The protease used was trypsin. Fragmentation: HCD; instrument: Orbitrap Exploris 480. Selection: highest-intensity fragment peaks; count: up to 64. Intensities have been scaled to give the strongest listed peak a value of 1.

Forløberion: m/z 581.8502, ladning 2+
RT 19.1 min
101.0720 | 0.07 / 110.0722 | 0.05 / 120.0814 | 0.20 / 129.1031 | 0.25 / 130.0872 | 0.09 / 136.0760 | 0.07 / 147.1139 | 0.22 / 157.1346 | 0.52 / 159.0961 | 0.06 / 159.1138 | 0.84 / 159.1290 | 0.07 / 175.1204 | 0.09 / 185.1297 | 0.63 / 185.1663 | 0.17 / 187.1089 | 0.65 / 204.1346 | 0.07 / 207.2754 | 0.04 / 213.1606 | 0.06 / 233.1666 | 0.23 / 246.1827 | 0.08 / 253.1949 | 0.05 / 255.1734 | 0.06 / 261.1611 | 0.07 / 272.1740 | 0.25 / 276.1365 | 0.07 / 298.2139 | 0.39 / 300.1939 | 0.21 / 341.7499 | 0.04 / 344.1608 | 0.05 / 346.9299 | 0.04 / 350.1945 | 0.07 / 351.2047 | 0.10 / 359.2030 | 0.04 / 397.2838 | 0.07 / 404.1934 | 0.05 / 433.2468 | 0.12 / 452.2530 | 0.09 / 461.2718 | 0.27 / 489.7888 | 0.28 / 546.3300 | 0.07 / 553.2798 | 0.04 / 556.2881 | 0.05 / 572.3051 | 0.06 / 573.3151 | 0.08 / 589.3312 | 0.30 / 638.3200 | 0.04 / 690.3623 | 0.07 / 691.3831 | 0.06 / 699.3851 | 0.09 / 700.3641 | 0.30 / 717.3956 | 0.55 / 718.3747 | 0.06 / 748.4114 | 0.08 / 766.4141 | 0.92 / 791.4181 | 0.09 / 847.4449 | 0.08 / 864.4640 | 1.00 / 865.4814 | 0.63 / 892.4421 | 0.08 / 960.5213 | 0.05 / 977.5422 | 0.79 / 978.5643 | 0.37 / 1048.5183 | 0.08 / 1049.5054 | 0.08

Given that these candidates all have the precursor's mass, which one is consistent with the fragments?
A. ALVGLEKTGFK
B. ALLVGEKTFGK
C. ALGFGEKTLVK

ALLVGEKTFGK, candidate B. The b and y ions that match come to 7 for A, 13 for B and 7 for C.

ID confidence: almost certain
Assignments: immonium F = 120.0814; y1-H2O = 129.1031; y1-NH3 = 130.0872; y1 = 147.1139; a2 = 157.1346; b2 = 185.1297; LV-CO internal = 185.1663; y2-NH3 = 187.1089; y2 = 204.1346; LV internal = 213.1606; b3 = 298.2139; y3 = 351.2047; b4 = 397.2838; y8^2+ = 433.2468; y4 = 452.2530; y9^2+ = 489.7888; y10^2+ = 546.3300; y6-H2O = 691.3831; y7 = 766.4141; y8 = 865.4814; y9 = 978.5643
Likely interfering peptide: SVLFQQSQVK, charge 2, m/z 582.33; its peaks: y2 = 246.1827; b3 = 300.1939; y4 = 461.2718; y5 = 589.3312; y6 = 717.3956; y7 = 864.4640; y8 = 977.5422